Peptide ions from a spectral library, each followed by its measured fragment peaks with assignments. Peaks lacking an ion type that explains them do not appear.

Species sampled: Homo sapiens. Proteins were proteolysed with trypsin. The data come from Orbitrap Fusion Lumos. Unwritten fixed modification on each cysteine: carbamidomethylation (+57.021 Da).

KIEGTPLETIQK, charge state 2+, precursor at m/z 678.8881
129.10		1000 [y1-H2O+]
130.09		96 [y1-NH3+]
147.11		245 [y1+]
242.18		89 [b2+]
257.16		257 [y2-H2O+]
258.14		154 [y2-NH3+]
275.17		211 [y2+]
371.23		93 [b3+]
441.23		93 [int(TPLE)]
489.30		152 [y4+]
511.28		104 [b5-H2O+]
529.30		114 [b5+]
828.48		432 [y7+]
868.47		110 [b8+]
951.50		114 [b9-H2O+]
969.52		254 [b9+]
986.54		342 [y9+]
1115.59		649 [y10+]
1228.69		216 [y11+]
Assignment confidence: firm, 99%